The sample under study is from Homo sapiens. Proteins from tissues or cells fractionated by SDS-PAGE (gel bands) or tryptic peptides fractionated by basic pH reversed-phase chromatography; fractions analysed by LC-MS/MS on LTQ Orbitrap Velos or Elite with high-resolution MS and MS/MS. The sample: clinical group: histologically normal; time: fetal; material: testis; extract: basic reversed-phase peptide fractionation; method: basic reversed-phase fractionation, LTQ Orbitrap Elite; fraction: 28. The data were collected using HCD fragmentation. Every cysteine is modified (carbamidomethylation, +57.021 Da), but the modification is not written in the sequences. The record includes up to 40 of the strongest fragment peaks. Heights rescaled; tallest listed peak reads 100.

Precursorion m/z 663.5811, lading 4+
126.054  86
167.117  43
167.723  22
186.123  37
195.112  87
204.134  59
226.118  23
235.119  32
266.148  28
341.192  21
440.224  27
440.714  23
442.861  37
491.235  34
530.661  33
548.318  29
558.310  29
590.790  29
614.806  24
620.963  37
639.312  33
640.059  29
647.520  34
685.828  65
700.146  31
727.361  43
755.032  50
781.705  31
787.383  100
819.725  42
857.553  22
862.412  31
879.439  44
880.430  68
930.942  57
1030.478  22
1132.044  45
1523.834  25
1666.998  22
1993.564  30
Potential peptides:
* PPPPPAPHPQQHPQ(deam)QHPQNQAHGK | very low, 35%
* PPPPPAPHPQQHPQQ(deam)HPQNQAHGK | very low, 30%
* PPPPPAPHPQQHPQQHPQN(deam)QAHGK | very low, 10%
* PPPPPAPHPQQHPQQHPQ(deam)NQAHGK | very low, 5%
* anything else | very low, 20%
The fragments leave the site open.
Observed mass: 2650.295 Da
Labelled peaks under the best match: 167.117 -> a2, 186.123 -> y2-H2O, 195.112 -> b2, 204.134 -> y2, 226.118 -> internal PQ, 235.119 -> internal PH, 266.148 -> internal PPA, 341.192 -> y3, 440.224 -> y8^2+, 491.235 -> internal HPQQ, 590.790 -> y21^4+, 620.963 -> y16^3+, 639.312 -> y23^4+, 685.828 -> y12^2+, 755.032 -> y20^3+, 787.383 -> y21^3+, 819.725 -> y22^3+, 862.412 -> y8-NH3, 879.439 -> y8, 930.942 -> y16^2+, 1132.044 -> y20^2+